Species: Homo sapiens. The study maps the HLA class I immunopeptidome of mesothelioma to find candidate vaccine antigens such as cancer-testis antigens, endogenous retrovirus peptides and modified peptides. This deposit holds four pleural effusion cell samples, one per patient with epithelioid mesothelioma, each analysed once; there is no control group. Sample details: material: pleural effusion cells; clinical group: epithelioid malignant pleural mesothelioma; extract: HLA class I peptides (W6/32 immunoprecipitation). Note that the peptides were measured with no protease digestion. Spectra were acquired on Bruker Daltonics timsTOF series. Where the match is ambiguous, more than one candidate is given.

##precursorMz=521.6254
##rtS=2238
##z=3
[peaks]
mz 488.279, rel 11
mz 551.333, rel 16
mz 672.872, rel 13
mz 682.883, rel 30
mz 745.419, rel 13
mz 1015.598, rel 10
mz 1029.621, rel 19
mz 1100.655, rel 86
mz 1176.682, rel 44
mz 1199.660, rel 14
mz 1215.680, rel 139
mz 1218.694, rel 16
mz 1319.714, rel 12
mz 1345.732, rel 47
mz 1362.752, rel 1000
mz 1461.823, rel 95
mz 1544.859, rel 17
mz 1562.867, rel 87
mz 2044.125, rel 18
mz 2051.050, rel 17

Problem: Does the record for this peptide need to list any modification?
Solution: Modifications to report: none.

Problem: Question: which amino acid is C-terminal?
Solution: Tryptophan, written W.

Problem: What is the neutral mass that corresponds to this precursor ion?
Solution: Mass (neutral) 1561.854 Da, computed as (m/z − 1.00728) × 3.

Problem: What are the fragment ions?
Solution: [(745.419, "y6"), (1029.621, "y8"), (1100.655, "y9"), (1215.680, "y10"), (1362.752, "y11"), (1461.823, "y12"), (1345.732, "y11-NH3"), (672.872, "y11-H2O 2+"), (1562.867, "precursor")]

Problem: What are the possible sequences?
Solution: TVFDAKRLIGRTW
Match confidence: near certain, 99%

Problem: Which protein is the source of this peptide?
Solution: Endoplasmic reticulum chaperone BiP (HSPA5, P11021), residues 91 to 103.